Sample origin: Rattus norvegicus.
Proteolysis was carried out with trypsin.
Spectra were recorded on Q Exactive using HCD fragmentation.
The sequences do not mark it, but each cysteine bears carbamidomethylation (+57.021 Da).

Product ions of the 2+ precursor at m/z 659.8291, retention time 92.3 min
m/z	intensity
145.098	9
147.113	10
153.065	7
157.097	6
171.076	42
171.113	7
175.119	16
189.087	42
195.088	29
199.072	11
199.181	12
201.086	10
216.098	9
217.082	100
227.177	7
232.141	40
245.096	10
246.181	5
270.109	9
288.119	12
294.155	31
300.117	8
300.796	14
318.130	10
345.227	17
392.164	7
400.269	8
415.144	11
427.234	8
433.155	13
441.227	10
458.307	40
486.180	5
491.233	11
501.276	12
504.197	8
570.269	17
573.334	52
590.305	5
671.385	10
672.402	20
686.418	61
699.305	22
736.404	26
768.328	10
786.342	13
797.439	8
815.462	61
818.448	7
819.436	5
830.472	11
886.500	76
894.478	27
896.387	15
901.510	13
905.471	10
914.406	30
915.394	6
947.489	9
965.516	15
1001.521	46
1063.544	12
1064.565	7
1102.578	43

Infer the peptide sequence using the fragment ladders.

Taking the precursor at m/z 659.8291 with its charge of 2+, we get a neutral mass of 1317.644 Da.

Here is the y series, read from the C-terminus and starting from water plus a proton (19.018):
y1 175.119: +156.101 = R
y2 232.141: +57.022 = G
y3 345.227: +113.086 = L/I
y4 458.307: +113.080 = L/I
y5 573.334: +115.027 = D
y6 686.418: +113.084 = L/I
y7 815.462: +129.044 = E
y8 886.500: +71.038 = A
y9 1001.521: +115.021 = D
y10 1102.578: +101.057 = T
Step from the last y ion to MH+: 216.07 = possibly D + T, or E + S (order not shown)

Start at 1.007 (a proton) and follow the b series from the N-terminus:
b2 217.082: +216.075 = possibly D + T, or E + S (order not shown)
b3 318.130: +101.048 = T
b4 433.155: +115.025 = D
b5 504.197: +71.042 = A

Combined: (216.075 Da)TDAELDLLGR. These steps give only the mass of each gap. Mass does not tell L from I, so L stands for either.

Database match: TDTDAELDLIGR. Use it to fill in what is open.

216.075 Da is TD, whose residues add up to 216.075.
Calculated mass 1317.641 Da; observed 1317.644 Da.

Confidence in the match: high
Ion assignments: 175.119 (y(1)), 232.141 (y(2)), 345.227 (y(3)), 458.307 (y(4)), 573.334 (y(5)), 686.418 (y(6)), 815.462 (y(7)), 886.500 (y(8)), 1001.521 (y(9)), 1102.578 (y(10)), 217.082 (b(2)), 318.130 (b(3)), 433.155 (b(4)), 504.197 (b(5)), 199.072 (b(2)-H2O), 300.117 (b(3)-H2O), 415.144 (b(4)-H2O), 486.180 (b(5)-H2O), 189.087 (a(2)), 171.113 (int(IG)), 199.181 (int(LI-CO)), 201.086 (int(AE)), 227.177 (int(LI)), 270.109 (int(TDA-H2O)), 288.119 (int(TDA))
Probably mixed in: GHVFEESQVAGTPM[Oxidation]FVVK (3+), giving 147.113 (y(1)), 195.088 (b(2)), 246.181 (y(2)), 294.155 (b(3)), 441.227 (b(4)), 570.269 (b(5)), 699.305 (b(6)), 736.404 (y(6)), 786.342 (b(7)), 894.478 (y(8)), 914.406 (b(8)), 965.516 (y(9))